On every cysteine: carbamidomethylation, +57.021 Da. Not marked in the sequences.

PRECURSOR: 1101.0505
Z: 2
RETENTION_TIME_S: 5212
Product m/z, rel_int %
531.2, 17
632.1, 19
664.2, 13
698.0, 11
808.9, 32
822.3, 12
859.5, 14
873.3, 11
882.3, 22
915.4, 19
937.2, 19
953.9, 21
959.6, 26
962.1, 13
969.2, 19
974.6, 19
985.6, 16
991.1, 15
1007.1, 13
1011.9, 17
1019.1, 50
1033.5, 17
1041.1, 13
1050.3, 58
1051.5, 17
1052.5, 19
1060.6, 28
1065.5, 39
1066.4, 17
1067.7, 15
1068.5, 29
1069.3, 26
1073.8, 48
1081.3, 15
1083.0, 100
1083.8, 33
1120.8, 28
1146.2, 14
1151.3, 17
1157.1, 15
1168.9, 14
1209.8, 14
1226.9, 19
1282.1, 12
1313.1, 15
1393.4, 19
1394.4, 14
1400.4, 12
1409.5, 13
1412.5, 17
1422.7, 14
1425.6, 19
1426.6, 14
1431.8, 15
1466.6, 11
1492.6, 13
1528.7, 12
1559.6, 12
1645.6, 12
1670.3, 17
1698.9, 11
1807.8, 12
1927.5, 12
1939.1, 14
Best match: DLYGNIVLSGGTTMFTGIADR (90%)
Molecular formula: C96H153N25O32S
Theoretical neutral mass: 2200.0834 Da
Explained intensity: 4%
Bonds covered: 3 of 20
Measured neutral mass: 2200.086 Da
Ion assignments: 632.1 -> y6 | 531.2 -> y5 | 1422.7 -> b14

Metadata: Proteins were subjected to digestion with trypsin. Fragmented using CID. The fragment scans are low resolution (about ±0.5 m/z).